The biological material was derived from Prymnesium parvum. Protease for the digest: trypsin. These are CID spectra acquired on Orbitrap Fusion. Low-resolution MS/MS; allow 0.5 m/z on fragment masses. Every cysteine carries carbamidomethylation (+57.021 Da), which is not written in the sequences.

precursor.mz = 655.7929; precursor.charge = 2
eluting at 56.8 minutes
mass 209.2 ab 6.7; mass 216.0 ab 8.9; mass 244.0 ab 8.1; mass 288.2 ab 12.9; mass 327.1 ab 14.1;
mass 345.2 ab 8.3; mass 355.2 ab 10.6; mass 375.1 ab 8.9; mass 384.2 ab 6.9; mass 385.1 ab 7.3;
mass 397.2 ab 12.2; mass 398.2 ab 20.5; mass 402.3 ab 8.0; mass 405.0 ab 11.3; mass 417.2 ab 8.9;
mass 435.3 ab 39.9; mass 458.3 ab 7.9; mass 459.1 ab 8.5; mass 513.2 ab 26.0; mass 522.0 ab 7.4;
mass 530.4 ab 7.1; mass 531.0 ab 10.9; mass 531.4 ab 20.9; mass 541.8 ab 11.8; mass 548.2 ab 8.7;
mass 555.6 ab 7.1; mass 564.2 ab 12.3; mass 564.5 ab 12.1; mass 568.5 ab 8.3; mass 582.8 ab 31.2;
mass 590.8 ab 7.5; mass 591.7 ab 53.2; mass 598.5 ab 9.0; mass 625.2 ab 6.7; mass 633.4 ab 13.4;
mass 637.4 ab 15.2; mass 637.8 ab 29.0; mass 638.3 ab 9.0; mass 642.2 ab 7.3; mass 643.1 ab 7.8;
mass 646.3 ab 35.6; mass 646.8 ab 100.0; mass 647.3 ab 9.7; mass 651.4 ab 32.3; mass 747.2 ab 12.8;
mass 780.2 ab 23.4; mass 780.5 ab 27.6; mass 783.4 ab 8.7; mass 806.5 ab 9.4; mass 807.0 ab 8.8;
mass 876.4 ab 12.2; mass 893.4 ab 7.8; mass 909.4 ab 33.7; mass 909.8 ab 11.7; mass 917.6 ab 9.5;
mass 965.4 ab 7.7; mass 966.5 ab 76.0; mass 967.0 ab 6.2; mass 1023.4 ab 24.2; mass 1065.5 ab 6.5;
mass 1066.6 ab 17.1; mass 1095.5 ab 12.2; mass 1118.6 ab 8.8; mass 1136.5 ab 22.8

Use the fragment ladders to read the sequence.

The precursor ion at m/z 655.7929 carries charge 2+, so its neutral mass is 1309.571 Da.

y ions read from the C-terminal end; the starting point is water plus a proton (19.018):
y2 288.2: +269.2 = a gap that may be L/I + R (this step gives no order)
y3 435.3: +147.1 = F
y4 564.2: +128.9 = E
y5 651.4: +87.2 = S
y7 909.4: +258.0 = a gap consistent with E + E
y8 966.5: +57.1 = G
y9 1095.5: +129.0 = E
Remainder from the last y ion to MH+: 215.1 = a gap that may be K/Q + S, or N + T (this step gives no order)

b series, N-terminal end first, starting from the mass of a proton (1.007):
b? 216.0: +215.0 = a gap that may be K/Q + S, or N + T (this step gives no order)
b? 345.2: +129.2 = E
b? 402.3: +57.1 = G
b? 747.2: +344.9 = residues left unassigned
b? 876.4: +129.2 = E
b? 1023.4: +147.0 = F
b? 1136.5: +113.1 = L/I
MH+ - H2O - last b ion: 156.1 = R

Together the steps give [gap 215.0]EG[gap 258.0]SEFLR, with each open stretch written as its mass. Mass does not tell L from I, so L stands for either.

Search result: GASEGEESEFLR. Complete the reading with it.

- GAS: calculated 215.091, observed 215.0
- EE: calculated 258.085, observed 258.0
Whole peptide: calculated 1309.579 Da, measured 1309.571.

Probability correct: 99%
Marked peaks:
288.2,y(2)
435.3,y(3)
564.2,y(4)
651.4,y(5)
909.4,y(7)
966.5,y(8)
1095.5,y(9)
548.2,y(9)^2
591.7,y(10)^2
216.0,b(3)
345.2,b(4)
402.3,b(5)
747.2,b(8)
876.4,b(9)
1023.4,b(10)
1136.5,b(11)
417.2,y(3)-H2O
582.8,y(10)-H2O^2
327.1,b(4)-H2O
384.2,b(5)-H2O
385.1,b(5)-NH3
513.2,b(6)-H2O
642.2,b(7)-H2O
646.8,parent-H2O^2